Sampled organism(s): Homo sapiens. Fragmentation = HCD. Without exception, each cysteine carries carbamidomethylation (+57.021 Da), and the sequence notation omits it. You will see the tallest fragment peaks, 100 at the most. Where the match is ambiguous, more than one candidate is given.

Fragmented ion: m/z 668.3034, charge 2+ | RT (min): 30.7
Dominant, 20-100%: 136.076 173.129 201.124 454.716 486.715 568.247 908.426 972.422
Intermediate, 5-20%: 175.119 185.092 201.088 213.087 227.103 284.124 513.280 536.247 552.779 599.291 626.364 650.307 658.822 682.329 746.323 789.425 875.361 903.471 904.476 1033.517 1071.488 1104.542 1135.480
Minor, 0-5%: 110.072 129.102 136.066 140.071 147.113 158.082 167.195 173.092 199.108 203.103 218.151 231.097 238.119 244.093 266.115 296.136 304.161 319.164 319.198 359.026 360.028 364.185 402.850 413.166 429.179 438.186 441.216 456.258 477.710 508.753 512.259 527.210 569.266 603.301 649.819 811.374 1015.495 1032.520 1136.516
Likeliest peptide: SLYPEM(ox)SAHER - near certain
PTMs: oxidation on M6
Molecular formula: C56H86N16O20S
Monoisotopic mass: 1334.5925 Da
Error: -0.2 ppm
Backbone bonds with an ion: 9 of 10
Source protein: Dynactin subunit 1 (DCTN1, Q14203)
Position in protein: 687-697
Organism: Homo sapiens
Measured neutral mass: 1334.592 Da
Residues the ladder does not order: S1-L2
Ions assigned:
ion	m/z
immonium H	110.07
immonium Y	136.08
a2	173.13
y1	175.12
internal PE-28	199.11
b2	201.12
internal PE	227.10
internal SAH	296.14
y2	304.16
b3	364.19
y7-18^2+	429.18
y7^2+	438.19
y3	441.22
y8-64^2+	454.72
y8-18^2+	477.71
y8^2+	486.72
y4	512.26
y9-64^2+	536.25
y9^2+	568.25
y5	599.29
y6-64	682.33
y6	746.32
y7-64	811.37
y7	875.36
y8-64	908.43
y8	972.42
y9-64	1071.49
y9	1135.48